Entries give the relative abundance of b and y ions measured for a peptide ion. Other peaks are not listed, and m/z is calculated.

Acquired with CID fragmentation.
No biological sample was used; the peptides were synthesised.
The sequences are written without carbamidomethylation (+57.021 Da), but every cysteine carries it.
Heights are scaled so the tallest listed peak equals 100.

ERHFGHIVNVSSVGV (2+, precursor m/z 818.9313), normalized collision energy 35
760.420=100 = y8
731.881=85 = b13^2+
976.511=69 = b8
877.443=50 = b7
1189.623=46 = b10
595.315=38 = b10^2+
682.347=37 = b12^2+
545.781=29 = b9^2+
764.359=27 = b6
638.831=25 = b11^2+
754.410=25 = y14^2+
1090.554=17 = b9
570.278=13 = b4
627.300=13 = b5
448.240=12 = y5
661.352=12 = y7
1351.712=12 = y13
1067.584=10 = y11
1214.653=10 = y12
274.176=8 = y3
547.309=8 = y6
1010.563=8 = y10
423.210=6 = b3
488.759=6 = b8^2+
1276.655=6 = b11
286.151=4 = b2
439.225=4 = b7^2+
607.830=4 = y12^2+
873.504=2 = y9

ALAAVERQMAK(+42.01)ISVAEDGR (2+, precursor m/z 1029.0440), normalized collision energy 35
839.473=100 = b8
1825.948=80 = b17
901.465=52 = y16^2+
751.891=50 = y13^2+
733.348=23 = y7
1324.741=21 = b12
1087.574=17 = y10
993.525=16 = y18^2+
846.432=14 = y8
1016.537=14 = y9
1211.656=13 = b11
1710.921=13 = b16
547.247=12 = y5
970.514=11 = b9
1346.673=11 = y12
711.415=10 = b7
1510.841=10 = b14
755.924=9 = b14^2+
1218.615=8 = y11
347.167=7 = y3
936.983=7 = y17^2+
1041.551=7 = b10
555.314=6 = b6
865.946=6 = y15^2+
941.988=6 = b18^2+
646.315=5 = y6
816.412=5 = y14^2+
673.840=4 = y12^2+
706.390=4 = b13^2+
1411.773=4 = b13
1581.878=4 = b15
1882.969=4 = b18
426.271=3 = b5
606.332=3 = b11^2+
913.477=3 = b17^2+
327.203=2 = b4
476.210=2 = y4
508.772=2 = y9^2+
521.279=2 = b10^2+
544.291=2 = y10^2+
662.874=2 = b12^2+
791.443=2 = b15^2+
609.811=1 = y11^2+

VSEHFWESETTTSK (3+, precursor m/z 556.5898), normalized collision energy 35
753.362=100 = y7
458.203=96 = b7^2+
537.288=94 = y5
784.847=81 = y13^2+
741.331=62 = y12^2+
915.400=40 = b7
377.185=36 = y7^2+
501.719=34 = b8^2+
666.330=30 = y6
786.357=30 = b6
436.240=26 = y4
393.682=21 = b6^2+
882.405=21 = y8
534.746=17 = y9^2+
616.765=15 = b10^2+
667.288=15 = b11^2+
566.241=13 = b9^2+
600.278=11 = b5
608.280=11 = y10^2+
676.810=11 = y11^2+
761.328=11 = b13^2+
335.193=9 = y3
187.108=6 = b2
234.145=6 = y2
441.706=6 = y8^2+
269.148=4 = y5^2+
333.669=4 = y6^2+
453.209=4 = b4
717.812=4 = b12^2+
1002.432=4 = b8
1131.474=4 = b9
300.642=2 = b5^2+

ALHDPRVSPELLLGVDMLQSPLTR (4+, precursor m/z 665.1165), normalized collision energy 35
922.490=100 = b17^2+
856.970=99 = b16^2+
573.336=67 = y5
701.394=56 = y6
724.721=47 = b20^3+
486.303=39 = y4
437.214=31 = b4
653.024=28 = b18^3+
749.922=25 = b14^2+
615.329=23 = b17^3+
608.821=21 = y11^2+
721.905=21 = y13^2+
799.457=21 = b15^2+
487.264=17 = b9^2+
533.307=17 = b15^3+
571.649=17 = b16^3+
695.710=15 = b19^3+
979.032=14 = b18^2+
814.478=12 = y7
741.084=10 = y20^3+
828.449=10 = b23^3+
438.738=9 = b8^2+
825.113=7 = y22^3+
500.284=5 = b14^3+
351.201=3 = y6^2+
473.263=3 = y8^2+
779.426=3 = y21^3+
945.519=3 = y8
1043.062=3 = b19^2+
1060.546=3 = y9
1086.578=3 = b20^2+
243.655=2 = y4^2+
276.167=2 = y2
287.171=2 = y5^2+
389.251=2 = y3
407.743=2 = y7^2+
530.776=2 = y9^2+
551.786=2 = b10^2+
580.311=2 = y10^2+
690.368=2 = b6
757.072=2 = b21^3+
789.437=2 = b7
876.469=2 = b8
891.495=2 = y16^2+
322.187=1 = b3
708.733=1 = y19^3+
973.521=1 = b9

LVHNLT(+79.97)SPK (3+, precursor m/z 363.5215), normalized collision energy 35
331.198=100 = y3
488.237=19 = y8^2+
213.160=8 = b2
438.702=7 = y7^2+
289.176=3 = b5^2+
313.151=3 = y5^2+
464.262=3 = b4
147.113=2 = y1
175.613=2 = b3^2+
244.166=2 = y2
350.219=2 = b3
423.199=1 = b7^2+
512.212=1 = y4

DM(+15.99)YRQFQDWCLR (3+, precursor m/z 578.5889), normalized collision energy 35
749.340=100 = y5
736.349=97 = y10^2+
493.213=80 = b7^2+
448.234=50 = y3
426.133=44 = b3
550.727=40 = b8^2+
634.313=38 = y4
643.767=29 = b9^2+
877.398=24 = y6
263.070=17 = b2
654.817=17 = y9^2+
429.184=16 = b6^2+
857.361=16 = b6
710.293=15 = b5
355.650=10 = b5^2+
512.737=10 = y7^2+
288.203=9 = y2
375.174=9 = y5^2+
780.324=9 = b11^2+
439.203=8 = y6^2+
723.782=8 = b10^2+
291.621=7 = b4^2+
175.119=5 = y1
317.660=5 = y4^2+
1100.447=5 = b8
985.420=3 = b7
224.620=2 = y3^2+
1024.467=1 = y7

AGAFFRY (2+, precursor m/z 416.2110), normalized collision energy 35
485.251=100 = y3
632.319=77 = y4
352.182=36 = y5^2+
347.171=32 = b4
703.356=32 = y5
200.103=27 = b3
650.341=23 = b6
182.081=14 = y1
338.182=14 = y2
760.378=11 = y6
129.066=9 = b2
494.240=8 = b5
380.692=7 = y6^2+
316.663=6 = y4^2+
325.674=6 = b6^2+

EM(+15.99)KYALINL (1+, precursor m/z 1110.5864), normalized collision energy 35
865.449=100 = b7
979.492=44 = b8
981.544=34 = y8
752.365=29 = b6
834.508=27 = y7
706.413=22 = y6
639.281=19 = b5
568.244=10 = b4
405.180=2 = b3